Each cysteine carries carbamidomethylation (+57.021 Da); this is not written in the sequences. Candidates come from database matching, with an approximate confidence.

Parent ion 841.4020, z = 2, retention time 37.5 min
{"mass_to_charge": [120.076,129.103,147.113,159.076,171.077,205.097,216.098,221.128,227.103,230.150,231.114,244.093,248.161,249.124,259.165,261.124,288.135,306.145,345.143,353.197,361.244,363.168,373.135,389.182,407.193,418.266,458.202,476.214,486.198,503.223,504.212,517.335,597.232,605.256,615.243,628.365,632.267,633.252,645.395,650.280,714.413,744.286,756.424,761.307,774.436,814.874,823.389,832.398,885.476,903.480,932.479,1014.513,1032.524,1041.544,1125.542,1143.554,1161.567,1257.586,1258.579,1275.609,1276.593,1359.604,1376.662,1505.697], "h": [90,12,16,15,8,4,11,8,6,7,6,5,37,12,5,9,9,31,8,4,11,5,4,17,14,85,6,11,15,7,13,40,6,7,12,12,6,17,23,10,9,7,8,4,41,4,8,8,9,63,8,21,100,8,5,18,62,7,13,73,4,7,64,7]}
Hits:
- TGFTNEEEEQVGLTK [0.99]
Modified residues: none
Bonds covered: 13 of 14
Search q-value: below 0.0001
Source protein: D-lactate dehydratase (SMACR_04729, A0A8S8ZJI7)
Organism: Sordaria macrospora
Peptide ends: one end was not made by the enzyme
Stretches of unproven order: T1-G2
Interpreted peaks: 147.113: y1, 248.161: y2, 361.244: y3, 418.266: y4, 517.335: y5, 645.395: y6, 774.436: y7, 903.480: y8, 1032.524: y9, 1161.567: y10, 1275.609: y11, 1376.662: y12, 159.076: b2, 306.145: b3, 407.193: b4, 650.280: b6, 129.103: y1-H2O, 230.150: y2-H2O, 628.365: y6-NH3, 756.424: y7-H2O, 885.476: y8-H2O, 1014.513: y9-H2O, 1143.554: y10-H2O, 1257.586: y11-H2O, 1258.579: y11-NH3, 288.135: b3-H2O, 389.182: b4-H2O, 503.223: b5-H2O, 504.212: b5-NH3, 632.267: b6-H2O, 633.252: b6-NH3, 761.307: b7-H2O, 832.398: prec-H2O²⁺, 205.097: int(GF), 216.098: int(TN), 221.128: int(FT-CO), 231.114: int(FT-H2O), 244.093: int(NE), 249.124: int(FT), 345.143: int(TNE), 363.168: int(FTN), 373.135: int(NEE)

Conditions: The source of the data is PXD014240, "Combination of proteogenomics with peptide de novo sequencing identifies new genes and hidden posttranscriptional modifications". The biological material was derived from Sordaria macrospora. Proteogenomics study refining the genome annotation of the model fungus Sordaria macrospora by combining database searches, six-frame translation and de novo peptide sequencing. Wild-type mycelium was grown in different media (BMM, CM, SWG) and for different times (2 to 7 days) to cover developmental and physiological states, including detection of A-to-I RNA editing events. The sample: strain: R19027 (wild type); genotype: wild type; genome: PRJNA391581; material: mycelium; time: 7 days; medium: BMM liquid medium; method: trypsin digestion, pH 8. Enzyme: trypsin.